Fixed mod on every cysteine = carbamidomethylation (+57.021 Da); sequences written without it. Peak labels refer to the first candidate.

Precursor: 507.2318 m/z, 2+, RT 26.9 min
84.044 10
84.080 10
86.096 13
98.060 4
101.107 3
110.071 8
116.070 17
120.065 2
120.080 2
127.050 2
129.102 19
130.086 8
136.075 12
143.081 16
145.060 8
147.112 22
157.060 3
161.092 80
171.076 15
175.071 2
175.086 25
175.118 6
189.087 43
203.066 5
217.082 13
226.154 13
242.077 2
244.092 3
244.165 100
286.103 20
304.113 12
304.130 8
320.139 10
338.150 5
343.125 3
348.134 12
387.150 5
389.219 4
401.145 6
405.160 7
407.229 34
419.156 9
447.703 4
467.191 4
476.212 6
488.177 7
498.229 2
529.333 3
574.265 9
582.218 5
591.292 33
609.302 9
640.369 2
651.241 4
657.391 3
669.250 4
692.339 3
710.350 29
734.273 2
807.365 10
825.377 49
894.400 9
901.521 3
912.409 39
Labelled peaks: {"y1": 147.112, "y2": 244.165, "y3": 407.229, "y4": 609.302, "y5": 710.350, "y6": 825.377, "y7": 912.409, "b2": 189.087, "b3": 304.113, "b4": 405.160, "y1-H2O": 129.102, "y1-NH3": 130.086, "y2-H2O": 226.154, "y3-H2O": 389.219, "y4-H2O": 591.292, "y5-H2O": 692.339, "y6-H2O": 807.365, "y7-H2O": 894.400, "y7-H2O 2+": 447.703, "b2-H2O": 171.076, "b3-H2O": 286.103, "b4-H2O": 387.150, "a2": 161.092, "parent-H2O 2+": 498.229, "internal SD-CO": 175.071, "internal SD": 203.066, "internal DT": 217.082, "internal TW(ox)": 304.130, "internal DTW(ox)-H2O": 401.145, "internal DTW(ox)": 419.156, "internal TW(ox)Y": 467.191, "internal DTW(ox)Y": 582.218, "imm(K-NH3)": 84.080, "imm(K)": 101.107, "imm(Y)": 136.075}
First choice: TSDTW(ox)YPK
Confidence: good, 90%
Modified residues: oxidation on W5 | Cleavages seen: 7 of 7 | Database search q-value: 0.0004 | Precursor neutral mass: 1012.449 Da | Residues whose order the peaks leave open: none

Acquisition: Taxon: Prevotella intermedia ATCC 25611 = DSM 20706. Sample details: strain: ATCC 25611. The protein sample was treated with trypsin for digestion. The instrument was Orbitrap Fusion Lumos.